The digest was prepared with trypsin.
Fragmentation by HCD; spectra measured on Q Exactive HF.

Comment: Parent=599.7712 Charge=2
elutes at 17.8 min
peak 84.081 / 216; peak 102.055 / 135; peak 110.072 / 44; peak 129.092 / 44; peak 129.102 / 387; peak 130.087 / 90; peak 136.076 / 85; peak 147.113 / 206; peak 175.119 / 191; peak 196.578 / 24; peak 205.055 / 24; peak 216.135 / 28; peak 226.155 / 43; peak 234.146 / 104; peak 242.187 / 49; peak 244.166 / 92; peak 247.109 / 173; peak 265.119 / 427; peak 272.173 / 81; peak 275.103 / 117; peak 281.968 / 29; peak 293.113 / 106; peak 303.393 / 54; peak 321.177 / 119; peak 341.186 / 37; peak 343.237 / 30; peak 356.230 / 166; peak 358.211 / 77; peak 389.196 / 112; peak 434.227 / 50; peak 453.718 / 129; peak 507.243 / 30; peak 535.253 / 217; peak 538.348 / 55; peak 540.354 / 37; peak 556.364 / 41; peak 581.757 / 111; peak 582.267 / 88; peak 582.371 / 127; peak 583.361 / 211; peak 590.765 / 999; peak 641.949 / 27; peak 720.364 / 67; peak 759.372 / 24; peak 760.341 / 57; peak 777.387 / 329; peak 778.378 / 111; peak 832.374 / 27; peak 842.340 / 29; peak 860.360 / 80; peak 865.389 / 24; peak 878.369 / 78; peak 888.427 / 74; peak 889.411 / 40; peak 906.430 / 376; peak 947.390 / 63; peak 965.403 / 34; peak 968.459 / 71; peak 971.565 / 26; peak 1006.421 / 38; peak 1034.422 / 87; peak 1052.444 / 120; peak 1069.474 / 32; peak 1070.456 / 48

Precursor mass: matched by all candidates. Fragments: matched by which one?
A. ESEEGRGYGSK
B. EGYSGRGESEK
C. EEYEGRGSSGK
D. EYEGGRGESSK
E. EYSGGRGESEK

D fits best.

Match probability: 0.99
Ions assigned: imm K-NH3 84.081 | a1 102.055 | y1-H2O 129.102 | y1-NH3 130.087 | imm Y 136.076 | y1 147.113 | y2-H2O 216.135 | y2 234.146 | a2 265.119 | b2-H2O 275.103 | b2 293.113 | y3 321.177 | y8²⁺ 389.196 | y9²⁺ 453.718 | y5 507.243 | y10²⁺ 535.253 | p-H2O²⁺ 590.765 | y7 720.364 | y8-H2O 759.372 | y8 777.387 | b8-H2O 860.360 | b8 878.369 | y9-H2O 888.427 | y9-NH3 889.411 | y9 906.430 | b9-H2O 947.390 | b9 965.403 | b10-H2O 1034.422 | b10 1052.444